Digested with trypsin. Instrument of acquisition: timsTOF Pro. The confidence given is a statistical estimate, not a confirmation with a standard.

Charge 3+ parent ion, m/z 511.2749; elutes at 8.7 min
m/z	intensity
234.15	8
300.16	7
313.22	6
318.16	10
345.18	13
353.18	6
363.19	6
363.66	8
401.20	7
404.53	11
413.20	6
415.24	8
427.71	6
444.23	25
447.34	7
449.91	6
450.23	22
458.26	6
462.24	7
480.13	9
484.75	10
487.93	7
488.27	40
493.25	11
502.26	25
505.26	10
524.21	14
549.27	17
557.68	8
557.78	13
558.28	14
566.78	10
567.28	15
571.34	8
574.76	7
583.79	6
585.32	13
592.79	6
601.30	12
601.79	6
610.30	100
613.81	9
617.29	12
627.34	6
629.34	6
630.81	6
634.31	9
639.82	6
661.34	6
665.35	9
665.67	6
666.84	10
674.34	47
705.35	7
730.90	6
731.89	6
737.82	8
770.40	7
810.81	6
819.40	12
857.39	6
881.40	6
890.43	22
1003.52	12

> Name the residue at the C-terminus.
Lysine, written K.

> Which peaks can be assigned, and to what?
y_2 +SK = 234.15 | y_3 +E = 363.19 | y_5 +RD = 634.31 | y_6 +A = 705.35 | y_6++ = 353.18 | y_7 +N = 819.40 | y_8 +A = 890.43 | y_9 +L = 1003.52 | y_9++ = 502.26 | y_10++ +E = 566.78 | y_11++ +S = 610.30 | y_12++ +K = 674.34 | b_3 +ALK = 313.22 | b_11++ = 585.32 | y_3-H2O = 345.18 | y_5-NH3 = 617.29 | y_10-H2O++ = 557.78 | y_11-NH3++ = 601.79 | y_12-H2O++ = 665.35 | internal SELA = 401.20 | internal LKSE = 458.26 | y_10-H2O++ isotope = 558.28

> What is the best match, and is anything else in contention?
ALKSELANARDESK
Estimated confidence: 99%

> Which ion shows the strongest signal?
The signal at m/z 610.30 corresponds to y_11++, namely the last 11 residues (SELANARDESK), charge 2+.

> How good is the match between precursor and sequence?
The error is +1.8 ppm relative to the theoretical m/z of 511.2740.

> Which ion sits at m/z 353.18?
m/z 353.18 corresponds to y_6++, i.e. the last 6 residues (ARDESK), charge 2+.